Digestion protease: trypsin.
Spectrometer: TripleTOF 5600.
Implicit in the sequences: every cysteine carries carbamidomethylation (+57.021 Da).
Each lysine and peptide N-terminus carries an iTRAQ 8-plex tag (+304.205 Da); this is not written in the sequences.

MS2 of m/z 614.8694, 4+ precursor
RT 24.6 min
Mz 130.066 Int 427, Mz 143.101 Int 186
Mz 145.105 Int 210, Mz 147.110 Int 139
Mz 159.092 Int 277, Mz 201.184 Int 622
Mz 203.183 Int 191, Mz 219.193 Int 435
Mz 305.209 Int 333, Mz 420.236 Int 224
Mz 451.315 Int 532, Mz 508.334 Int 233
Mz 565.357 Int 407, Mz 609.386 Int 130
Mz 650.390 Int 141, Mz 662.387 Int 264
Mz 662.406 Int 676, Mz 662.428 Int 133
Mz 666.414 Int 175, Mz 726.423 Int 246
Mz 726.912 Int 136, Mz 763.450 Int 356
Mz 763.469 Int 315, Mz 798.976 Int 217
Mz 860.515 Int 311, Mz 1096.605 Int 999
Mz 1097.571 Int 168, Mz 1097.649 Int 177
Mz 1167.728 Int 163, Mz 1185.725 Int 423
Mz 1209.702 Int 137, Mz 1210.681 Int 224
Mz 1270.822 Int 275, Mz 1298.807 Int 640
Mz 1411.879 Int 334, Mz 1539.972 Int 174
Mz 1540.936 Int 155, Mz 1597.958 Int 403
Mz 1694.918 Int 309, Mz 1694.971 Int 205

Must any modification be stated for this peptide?
No reportable modification.

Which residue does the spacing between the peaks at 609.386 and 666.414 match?
Difference 57.028, in line with glycine (G) (residue mass 57.021).

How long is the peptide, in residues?
18 amino acid residues.

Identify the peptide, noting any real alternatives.
SVLQRPISLIQGPPGTGK - 99%

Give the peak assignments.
{"y1": 451.315, "y2": 508.334, "y3": 609.386, "y4": 666.414, "y5": 763.469, "y6": 860.515, "b8": 1185.725, "b9": 1298.807, "b10": 1411.879, "b11": 1539.972, "b12++": 798.976, "b8-H2O": 1167.728, "tag ion": 305.209}

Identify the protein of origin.
Uncharacterized protein (Ahy_Scaffold1g107042, A0A444WU83), residues 495 to 512.

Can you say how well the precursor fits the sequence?
The error is -10.2 ppm relative to the theoretical m/z of 614.8757.